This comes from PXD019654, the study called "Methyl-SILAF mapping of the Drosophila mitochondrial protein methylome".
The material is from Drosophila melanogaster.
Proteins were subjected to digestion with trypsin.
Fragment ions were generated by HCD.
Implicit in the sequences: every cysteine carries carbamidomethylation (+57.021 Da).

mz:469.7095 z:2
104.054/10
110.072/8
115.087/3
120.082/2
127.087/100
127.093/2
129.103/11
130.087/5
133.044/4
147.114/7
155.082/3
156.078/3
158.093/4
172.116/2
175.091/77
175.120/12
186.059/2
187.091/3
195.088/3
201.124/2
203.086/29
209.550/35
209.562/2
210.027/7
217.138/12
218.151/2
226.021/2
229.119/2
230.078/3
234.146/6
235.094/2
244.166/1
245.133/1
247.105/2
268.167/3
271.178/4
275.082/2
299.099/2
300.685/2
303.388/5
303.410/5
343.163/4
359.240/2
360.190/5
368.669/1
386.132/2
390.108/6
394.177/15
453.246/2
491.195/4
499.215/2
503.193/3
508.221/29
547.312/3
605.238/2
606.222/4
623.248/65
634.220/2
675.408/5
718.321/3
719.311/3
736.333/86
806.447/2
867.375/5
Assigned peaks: y1 +K 147.114; y2 +S 234.146; y3 +C 394.177; y4 +N 508.221; y5 +D 623.248; y6 +I 736.333; y6++ 368.669; y7 +M 867.375; b2 +AM 203.086; y1-H2O 129.103; y1-NH3 130.087; y4-NH3 491.195; y5-H2O 605.238; y5-NH3 606.222; y6-H2O 718.321; y6-NH3 719.311; a2 175.091; ID-CO internal 201.124; MI-CO internal 217.138; ID internal 229.119; DN internal 230.078; MI internal 245.133; NC internal 275.082; IDN internal 343.163; DNC internal 390.108; IDNC internal 503.193; imm(M) 104.054; imm(C(cam)) 133.044
Potential peptides:
1) AMIDNCSK	0.99
Mods: only the fixed ones; Formula: C36H63N11O14S2; Theoretical neutral mass: 937.3997 Da; Explained intensity: 63%; Bonds covered: 7 of 7